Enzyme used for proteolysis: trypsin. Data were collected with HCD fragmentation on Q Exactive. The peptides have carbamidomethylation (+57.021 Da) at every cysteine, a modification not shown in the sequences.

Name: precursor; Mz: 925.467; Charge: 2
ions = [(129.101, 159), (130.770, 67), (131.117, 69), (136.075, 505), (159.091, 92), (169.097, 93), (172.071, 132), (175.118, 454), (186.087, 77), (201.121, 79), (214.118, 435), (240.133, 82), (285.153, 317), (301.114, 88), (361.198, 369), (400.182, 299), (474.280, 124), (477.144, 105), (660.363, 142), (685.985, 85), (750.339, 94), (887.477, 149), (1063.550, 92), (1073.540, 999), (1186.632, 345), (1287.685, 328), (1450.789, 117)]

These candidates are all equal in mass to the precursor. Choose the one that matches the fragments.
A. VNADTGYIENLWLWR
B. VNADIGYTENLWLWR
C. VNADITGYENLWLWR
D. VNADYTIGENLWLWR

Candidate D, VNADYTIGENLWLWR. Matched ions (b and y): 8 for A, 8 for B, 8 for C and 11 for D.

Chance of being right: 0.99
Matched peaks:
175.118,y1
361.198,y2
474.280,y3
660.363,y4
887.477,y6
1073.540,y8
1186.632,y9
1287.685,y10
214.118,b2
285.153,b3
400.182,b4
186.087,internal NA
301.114,internal NAD
136.075,Y immonium
159.091,W immonium